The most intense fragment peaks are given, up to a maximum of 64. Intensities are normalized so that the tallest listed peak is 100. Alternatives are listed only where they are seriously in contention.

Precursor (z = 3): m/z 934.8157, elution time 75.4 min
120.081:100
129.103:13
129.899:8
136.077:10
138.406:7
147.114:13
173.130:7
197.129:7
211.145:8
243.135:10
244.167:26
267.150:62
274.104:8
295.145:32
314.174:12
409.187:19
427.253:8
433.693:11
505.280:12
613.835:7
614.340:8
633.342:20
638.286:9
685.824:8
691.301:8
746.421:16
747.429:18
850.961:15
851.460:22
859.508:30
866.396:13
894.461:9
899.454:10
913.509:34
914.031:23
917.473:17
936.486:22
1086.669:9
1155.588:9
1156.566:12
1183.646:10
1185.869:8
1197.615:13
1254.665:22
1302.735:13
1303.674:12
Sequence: FFNPSSTHNNQLIDTNILLQNFPK
Estimated confidence: very likely
Modified residues: none | Formula: C127H192N34O38 | Calculated monoisotopic mass: 2801.4137 Da | Precursor mass error: +4.1 ppm | Matched intensity: 52% | Protein's organism: Saccharomyces cerevisiae | Measured neutral mass: 2801.425 Da
Peak annotations: 120.081 (imm F) | 129.103 (y1-H2O) | 147.114 (y1) | 244.167 (y2) | 267.150 (a2) | 295.145 (b2) | 409.187 (b3) | 505.280 (y4) | 633.342 (y5) | 685.824 (b12-NH3^2) | 746.421 (y6) | 859.508 (y7) | 1197.615 (y21^2) | 1254.665 (y22^2) | 1302.735 (y11)

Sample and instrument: Biological source: Saccharomyces cerevisiae. The study screens AMPylated (and phosphorylated) proteins in yeast mitochondria from wild-type cells and cells lacking the SelO-family AMPylase Fmp40. Percoll-purified mitochondria from both strains were analysed label-free, alongside Trx3-myc pull-downs from both backgrounds. A role for Atp16 serine 29 modification in ATP synthase coupling was then tested with point mutants. Sample details: material: mitochondria; genotype: wild type; method: Orbitrap Exploris 480, DDA positive mode. The proteins were cleaved with trypsin. Fragmented using HCD.